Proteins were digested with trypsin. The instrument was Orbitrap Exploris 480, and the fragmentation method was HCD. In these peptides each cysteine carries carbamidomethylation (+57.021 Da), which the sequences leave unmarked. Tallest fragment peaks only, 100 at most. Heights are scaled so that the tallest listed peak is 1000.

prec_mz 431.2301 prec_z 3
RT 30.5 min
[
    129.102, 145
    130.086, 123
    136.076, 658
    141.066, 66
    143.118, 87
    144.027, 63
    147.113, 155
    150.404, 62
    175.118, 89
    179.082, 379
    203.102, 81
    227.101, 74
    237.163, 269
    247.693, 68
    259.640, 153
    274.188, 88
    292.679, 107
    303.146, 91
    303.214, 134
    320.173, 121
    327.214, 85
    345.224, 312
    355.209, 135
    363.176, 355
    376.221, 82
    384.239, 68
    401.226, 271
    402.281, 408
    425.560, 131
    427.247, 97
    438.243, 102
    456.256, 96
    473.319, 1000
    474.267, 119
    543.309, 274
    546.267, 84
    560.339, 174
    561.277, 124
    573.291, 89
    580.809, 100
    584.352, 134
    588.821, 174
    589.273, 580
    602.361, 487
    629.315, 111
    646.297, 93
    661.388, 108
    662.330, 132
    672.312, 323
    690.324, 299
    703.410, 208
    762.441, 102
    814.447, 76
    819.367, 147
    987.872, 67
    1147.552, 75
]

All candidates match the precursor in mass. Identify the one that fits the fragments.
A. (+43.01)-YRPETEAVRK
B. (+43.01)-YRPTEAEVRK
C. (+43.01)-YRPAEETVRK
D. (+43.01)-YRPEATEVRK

(+43.01)-YRPETEAVRK, labeled A. The b and y ion matches total 13 for A, 9 for B, 6 for C and 8 for D.

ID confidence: highly likely
Fragment ions: y4 (473.32) | immonium Y (136.08) | b4 (589.27) | y5 (602.36) | y3 (402.28) | a1 (179.08) | b2 (363.18) | b5-H2O (672.31) | b5 (690.32) | y9^2 (543.31) | y4^2 (237.16) | y6 (703.41) | y1 (147.11) | b6 (819.37) | y1-H2O (129.10) | y5-H2O (584.35) | y2 (303.21) | a5 (662.33) | parent-NH3^3 (425.56) | a4 (561.28) | y1-NH3 (130.09) | y5-H2O^2 (292.68) | y8-H2O^2 (456.26) | b9^2 (573.29) | AVR internal (327.21) | y7-H2O (814.45) | PE internal (227.10)